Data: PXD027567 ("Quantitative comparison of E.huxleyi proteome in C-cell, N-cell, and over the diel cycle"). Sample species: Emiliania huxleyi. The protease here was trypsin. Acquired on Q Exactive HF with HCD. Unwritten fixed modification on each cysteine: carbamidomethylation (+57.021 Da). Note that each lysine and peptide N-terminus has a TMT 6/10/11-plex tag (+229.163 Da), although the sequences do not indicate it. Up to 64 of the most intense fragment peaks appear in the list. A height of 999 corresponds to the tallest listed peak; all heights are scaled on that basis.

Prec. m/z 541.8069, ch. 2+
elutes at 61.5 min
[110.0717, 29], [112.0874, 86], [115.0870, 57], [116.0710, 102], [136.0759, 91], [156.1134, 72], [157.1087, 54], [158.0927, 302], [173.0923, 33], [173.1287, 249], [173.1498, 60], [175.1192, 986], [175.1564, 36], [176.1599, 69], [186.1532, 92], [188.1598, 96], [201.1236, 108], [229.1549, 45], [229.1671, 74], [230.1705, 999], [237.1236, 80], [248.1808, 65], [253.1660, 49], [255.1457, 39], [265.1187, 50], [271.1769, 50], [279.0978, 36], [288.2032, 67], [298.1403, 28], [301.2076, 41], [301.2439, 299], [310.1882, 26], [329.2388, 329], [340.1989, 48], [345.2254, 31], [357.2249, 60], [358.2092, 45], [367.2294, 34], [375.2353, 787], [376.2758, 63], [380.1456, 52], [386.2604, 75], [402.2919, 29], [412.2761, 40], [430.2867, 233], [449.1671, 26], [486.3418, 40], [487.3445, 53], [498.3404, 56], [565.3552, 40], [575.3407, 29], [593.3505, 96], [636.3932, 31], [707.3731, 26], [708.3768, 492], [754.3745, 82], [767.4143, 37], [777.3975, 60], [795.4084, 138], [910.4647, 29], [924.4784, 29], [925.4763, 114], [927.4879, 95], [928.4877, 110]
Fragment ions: 175.1192 y1 +R; 288.2032 y2 +L; 375.2353 y3 +S; 754.3745 y6 +TYD; 329.2388 b1 +V; 430.2867 b2 +T; 593.3505 b3 +Y; 708.3768 b4 +D; 795.4084 b5 +S; 157.1087 y1-H2O; 158.0927 y1-NH3; 271.1769 y2-NH3; 357.2249 y3-H2O; 358.2092 y3-NH3; 237.1236 y4-NH3 2+; 412.2761 b2-H2O; 575.3407 b3-H2O; 777.3975 b5-H2O; 301.2439 a1; 402.2919 a2; 565.3552 a3; 767.4143 a5; 173.1287 internal SL-CO; 201.1236 internal SL; 265.1187 internal TY; 279.0978 internal YD; 380.1456 internal TYD; 112.0874 imm. R-NH3; 136.0759 imm. Y; 230.1705 tag ion
Top hit: VTYDSLR (high)
PTMs: only the fixed ones
Elemental formula: C45[13C]4H80N11[15N]O15
Monoisotopic mass: 1081.5971 Da
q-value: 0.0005
Precursor neutral mass: 1081.599 Da
Residues the ladder does not order: none